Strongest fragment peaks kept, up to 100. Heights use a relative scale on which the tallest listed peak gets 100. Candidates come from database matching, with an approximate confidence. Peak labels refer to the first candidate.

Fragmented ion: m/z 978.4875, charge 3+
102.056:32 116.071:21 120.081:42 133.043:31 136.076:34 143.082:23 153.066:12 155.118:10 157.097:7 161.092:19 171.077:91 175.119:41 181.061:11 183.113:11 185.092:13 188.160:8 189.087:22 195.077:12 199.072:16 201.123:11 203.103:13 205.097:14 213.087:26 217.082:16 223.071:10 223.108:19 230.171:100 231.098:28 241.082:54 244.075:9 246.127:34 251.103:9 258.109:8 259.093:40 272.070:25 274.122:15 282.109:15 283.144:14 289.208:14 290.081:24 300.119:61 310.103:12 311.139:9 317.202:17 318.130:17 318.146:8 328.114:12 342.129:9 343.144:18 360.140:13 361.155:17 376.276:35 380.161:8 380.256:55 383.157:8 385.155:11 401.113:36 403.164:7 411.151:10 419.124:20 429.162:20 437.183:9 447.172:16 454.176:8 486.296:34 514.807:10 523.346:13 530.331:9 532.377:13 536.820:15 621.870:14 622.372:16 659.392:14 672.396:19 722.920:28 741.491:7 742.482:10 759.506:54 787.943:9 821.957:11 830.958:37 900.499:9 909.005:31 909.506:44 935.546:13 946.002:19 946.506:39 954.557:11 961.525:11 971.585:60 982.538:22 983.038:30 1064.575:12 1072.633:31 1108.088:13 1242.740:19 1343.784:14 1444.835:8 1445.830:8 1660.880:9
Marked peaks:
- y1+ +R, 175.119
- y2+ +K[TMT6plex], 532.377
- y4+ +QV, 759.506
- y4++, 380.256
- y6+ +PD, 971.585
- y6++, 486.296
- y7+ +T, 1072.633
- y7++, 536.820
- y9+ +GL, 1242.740
- y9++, 621.870
- y10+ +T, 1343.784
- y10++, 672.396
- y11+ +T, 1444.835
- y11++, 722.920
- y13++ +SE, 830.958
- y15++ +GV, 909.005
- y16++ +F, 982.538
- b2+ +ST, 189.087
- b3+ +E, 318.130
- b4+ +E, 447.172
- y4-H2O+, 741.491
- y4-NH3+, 742.482
- y6-NH3+, 954.557
- y13-H2O++, 821.957
- b2-H2O+, 171.077
- b3-H2O+, 300.119
- b4-H2O+, 429.162
- a2+, 161.092
- int. GV, 157.097
- int. LS-H2O, 183.113
- int. PD-CO, 185.092
- int. SE-H2O, 199.072
- int. LS, 201.123
- int. TT, 203.103
- int. FG, 205.097
- int. PD, 213.087
- int. SE, 217.082
- int. SY-CO, 223.108
- int. TE, 231.098
- int. EE-H2O, 241.082
- int. C[Carbamidomethyl]L-CO, 246.127
- int. SY, 251.103
- int. EE, 259.093
- int. EC[Carbamidomethyl]-H2O, 272.070
- int. C[Carbamidomethyl]L, 274.122
- int. YF-CO, 283.144
- int. EC[Carbamidomethyl], 290.081
- int. YF, 311.139
- int. TEE-H2O, 342.129
- int. C[Carbamidomethyl]LS-H2O, 343.144
- int. TEE, 360.140
- int. C[Carbamidomethyl]LS, 361.155
- int. EC[Carbamidomethyl]L-H2O, 385.155
- int. EEC[Carbamidomethyl]-H2O, 401.113
- int. EC[Carbamidomethyl]L, 403.164
- int. EEC[Carbamidomethyl], 419.124
- immonium E, 102.056
- immonium F, 120.081
- immonium C(cam), 133.043
- immonium Y, 136.076
- intact tag, 230.171
- y9++ M+1, 622.372
- y15++ M+1, 909.506
- y16++ M+1, 983.038
- y11+ M+1, 1445.830
ID: STEEC[Carbamidomethyl]LSYFGVSETTGLTPDQVK[TMT6plex]R - 99%
Mods: carbamidomethylation on C5 and a TMT 6/10/11-plex tag on K23 | Elemental formula: C123[13C]4H202N31[15N]O45S | Calculated mass: 2932.4327 Da | Error: +2.7 ppm | Bond coverage: 14 of 23 | Protein match: Sarcoplasmic/endoplasmic reticulum calcium ATPase 1 (Atp2a1, Q8R429) | Neutral mass: 2932.441 Da

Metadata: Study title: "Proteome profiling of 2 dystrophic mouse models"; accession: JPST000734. This one is from Mus musculus. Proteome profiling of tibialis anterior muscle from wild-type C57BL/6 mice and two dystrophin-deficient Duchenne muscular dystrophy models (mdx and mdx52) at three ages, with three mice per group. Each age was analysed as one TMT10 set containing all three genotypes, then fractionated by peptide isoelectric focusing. Sample details: strain: C57BL/6 background; material: tibialis anterior muscle; health: mixed: healthy and Duchenne muscular dystrophy models; time: 16 weeks of age; multiplexed genotypes: wild type, mdx, mdx52 (3 mice each); fraction: IEF fraction 37. The protease used was trypsin. Note that the data were acquired on Q Exactive with HCD fragmentation.